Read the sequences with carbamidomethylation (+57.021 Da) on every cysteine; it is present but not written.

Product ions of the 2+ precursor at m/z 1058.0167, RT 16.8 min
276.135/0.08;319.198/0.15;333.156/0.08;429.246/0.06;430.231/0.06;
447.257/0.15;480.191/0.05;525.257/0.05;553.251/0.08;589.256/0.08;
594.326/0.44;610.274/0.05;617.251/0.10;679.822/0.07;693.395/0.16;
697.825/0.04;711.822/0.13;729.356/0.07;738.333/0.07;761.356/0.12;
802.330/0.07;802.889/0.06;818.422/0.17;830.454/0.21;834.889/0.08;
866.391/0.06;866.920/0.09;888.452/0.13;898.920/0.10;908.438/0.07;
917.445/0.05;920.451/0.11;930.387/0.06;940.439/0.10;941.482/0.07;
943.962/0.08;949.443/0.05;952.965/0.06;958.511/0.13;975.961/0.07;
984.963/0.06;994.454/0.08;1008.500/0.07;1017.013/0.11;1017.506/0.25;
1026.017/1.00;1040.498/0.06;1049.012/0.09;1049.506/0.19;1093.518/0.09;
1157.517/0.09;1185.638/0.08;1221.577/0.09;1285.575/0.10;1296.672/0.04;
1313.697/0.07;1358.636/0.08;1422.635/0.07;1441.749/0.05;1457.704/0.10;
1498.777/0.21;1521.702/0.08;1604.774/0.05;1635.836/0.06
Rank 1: FQGM(ox)HGQQQVQHVFQTAK [very strong, 99%]
Monoisotopic mass: 2114.0116 Da; Error: +3.4 ppm; Matched intensity: 84%; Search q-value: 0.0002; Order not shown by the fragments: F1-Q2, Q9-V10
Assignments:
276.135/0.08 b2;319.198/0.15 y3;333.156/0.08 b3;429.246/0.06 y4-H2O;430.231/0.06 y4-NH3;
447.257/0.15 y4;480.191/0.05 b4;525.257/0.05 none;553.251/0.08 b5-CH4SO;589.256/0.08 a5;
594.326/0.44 y5;610.274/0.05 b6-CH4SO;617.251/0.10 b5;679.822/0.07 none;693.395/0.16 y6;
697.825/0.04 none;711.822/0.13 b12++;729.356/0.07 none;738.333/0.07 b7-CH4SO;761.356/0.12 b13++;
802.330/0.07 b7;802.889/0.06 none;818.422/0.17 y14++;830.454/0.21 y7;834.889/0.08 b14++;
866.391/0.06 b8-CH4SO;866.920/0.09 none;888.452/0.13 y16-CH4SO++;898.920/0.10 b15++;908.438/0.07 none;
917.445/0.05 none;920.451/0.11 y16++;930.387/0.06 b8;940.439/0.10 b16-H2O++;941.482/0.07 y8-NH3;
943.962/0.08 none;949.443/0.05 b16++;952.965/0.06 none;958.511/0.13 y8;975.961/0.07 b17-H2O++;
984.963/0.06 b17++;994.454/0.08 b9-CH4SO;1008.500/0.07 none;1017.013/0.11 none;1017.506/0.25 none;
1026.017/1.00 parent-CH4SO++;1040.498/0.06 none;1049.012/0.09 parent-H2O++;1049.506/0.19 parent-NH3++;1093.518/0.09 b10-CH4SO;
1157.517/0.09 b10;1185.638/0.08 y10;1221.577/0.09 b11-CH4SO;1285.575/0.10 b11;1296.672/0.04 y11-NH3;
1313.697/0.07 y11;1358.636/0.08 b12-CH4SO;1422.635/0.07 b12;1441.749/0.05 y12;1457.704/0.10 b13-CH4SO;
1498.777/0.21 y13;1521.702/0.08 b13;1604.774/0.05 b14-CH4SO;1635.836/0.06 y14

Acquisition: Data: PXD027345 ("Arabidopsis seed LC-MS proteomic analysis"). Source organism: Arabidopsis thaliana. The sample: strain: Columbia-0; material: germinating seeds; genotype: wild type; extract: total protein, chloroform/methanol precipitation, tryptic digest. Proteolytic enzyme: trypsin. Setup: Q Exactive HF, HCD.